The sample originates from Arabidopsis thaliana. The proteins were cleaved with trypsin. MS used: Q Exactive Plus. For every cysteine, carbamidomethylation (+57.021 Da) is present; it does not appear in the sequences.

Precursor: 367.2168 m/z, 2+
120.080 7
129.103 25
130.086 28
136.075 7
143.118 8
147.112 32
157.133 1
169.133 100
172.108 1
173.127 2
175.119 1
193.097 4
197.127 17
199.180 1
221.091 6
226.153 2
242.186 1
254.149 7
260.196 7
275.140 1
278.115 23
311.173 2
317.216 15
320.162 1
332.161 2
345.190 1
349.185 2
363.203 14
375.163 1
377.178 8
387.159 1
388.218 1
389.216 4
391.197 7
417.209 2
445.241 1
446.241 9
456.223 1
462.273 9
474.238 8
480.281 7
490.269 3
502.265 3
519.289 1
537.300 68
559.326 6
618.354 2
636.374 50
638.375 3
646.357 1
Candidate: VPGYAVK
Est. probability: 60%
Runners-up: PVGYAVK (prob. 30%)
The peaks leave doubt about the order of one residue pair.
Matched peaks, assuming the first:
- 129.103: y1-H2O+
- 130.086: y1-NH3+
- 136.075: Imm-Y
- 147.112: y1+
- 169.133: a2+
- 193.097: GY-CO internal
- 197.127: b2+
- 221.091: GY internal
- 226.153: a3+
- 254.149: b3+
- 317.216: y3+
- 389.216: a4+
- 391.197: GYAV internal
- 417.209: b4+
- 480.281: y4+
- 537.300: y5+